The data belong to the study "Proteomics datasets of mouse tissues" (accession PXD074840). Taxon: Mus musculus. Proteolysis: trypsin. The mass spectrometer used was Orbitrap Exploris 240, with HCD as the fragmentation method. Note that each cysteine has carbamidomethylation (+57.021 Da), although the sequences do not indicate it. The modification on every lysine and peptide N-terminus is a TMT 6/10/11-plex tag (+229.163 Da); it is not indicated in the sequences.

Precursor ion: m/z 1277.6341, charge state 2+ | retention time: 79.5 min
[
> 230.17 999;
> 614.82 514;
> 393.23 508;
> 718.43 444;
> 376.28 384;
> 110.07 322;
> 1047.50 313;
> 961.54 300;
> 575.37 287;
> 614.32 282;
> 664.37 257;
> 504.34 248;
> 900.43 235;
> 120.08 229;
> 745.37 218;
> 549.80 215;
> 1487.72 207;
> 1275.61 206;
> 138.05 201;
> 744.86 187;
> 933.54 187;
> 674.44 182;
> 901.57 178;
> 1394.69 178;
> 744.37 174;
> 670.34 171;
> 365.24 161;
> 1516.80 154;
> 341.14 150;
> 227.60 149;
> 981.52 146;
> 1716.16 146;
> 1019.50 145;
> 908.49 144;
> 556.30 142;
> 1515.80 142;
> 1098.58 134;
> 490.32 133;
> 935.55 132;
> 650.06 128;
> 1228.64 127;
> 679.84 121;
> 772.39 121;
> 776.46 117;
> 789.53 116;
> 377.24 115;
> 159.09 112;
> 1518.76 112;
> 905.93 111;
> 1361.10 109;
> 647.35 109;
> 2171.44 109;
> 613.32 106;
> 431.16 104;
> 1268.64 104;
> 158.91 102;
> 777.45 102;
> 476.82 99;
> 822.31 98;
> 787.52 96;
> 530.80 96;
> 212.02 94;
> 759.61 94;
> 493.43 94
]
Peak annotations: 376.28 (y1 +K), 504.34 (y2 +Q), 664.37 (y3 +C), 777.45 (y4 +L), 908.49 (y5 +M), 1394.69 (y9), 393.23 (b1 +Y), 556.30 (b2 +Y), 613.32 (b3 +G), 670.34 (b4 +G), 900.43 (b6 +TE), 1047.50 (b7 +F), 1275.61 (b9 +ID), 365.24 (a1), 1019.50 (a7), 1268.64 (parent-18^2+), 120.08 (Imm-F), 230.17 (whole tag)
Call: YYGGTEFIDELEMLCQK
Probability correct: 99%
Alternatives: none
Elemental formula: C109[13C]8H178N22[15N]2O35S2; Calculated mass: 2553.2537 Da; Mass error: -0.0 ppm; Intensity explained: 38%; Backbone bonds with an ion: 13 of 16; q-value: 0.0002; Protein match: Serine hydroxymethyltransferase, cytosolic (Shmt1, P50431); Residues: 76-92; Taxon: Mus musculus; Order not fixed by the main ion series: T5-E6, E10-E12